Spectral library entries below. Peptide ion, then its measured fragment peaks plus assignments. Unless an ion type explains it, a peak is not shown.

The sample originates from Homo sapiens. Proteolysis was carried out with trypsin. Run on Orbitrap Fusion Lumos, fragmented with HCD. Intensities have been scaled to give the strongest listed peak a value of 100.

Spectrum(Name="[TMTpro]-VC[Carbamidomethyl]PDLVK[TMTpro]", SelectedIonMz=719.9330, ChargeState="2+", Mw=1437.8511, ms2=[(1035.58, 77, "y6"), (1018.56, 5, "y6-NH3"), (1017.57, 4, "y6-H2O"), (988.55, 56, "b6"), (889.48, 41, "b5"), (875.55, 73, "y5"), (861.48, 7, "a5"), (778.50, 11, "y4"), (776.39, 57, "b4"), (663.47, 52, "y3"), (564.31, 61, "b2"), (550.39, 31, "y2"), (536.32, 15, "a2"), (486.20, 7, "int C[Carbamidomethyl]PDL"), (451.32, 100, "y1"), (404.28, 85, "b1"), (376.29, 37, "a1"), (373.12, 6, "int C[Carbamidomethyl]PD"), (305.21, 33, "cleaved tag")])
Estimated confidence: 0.99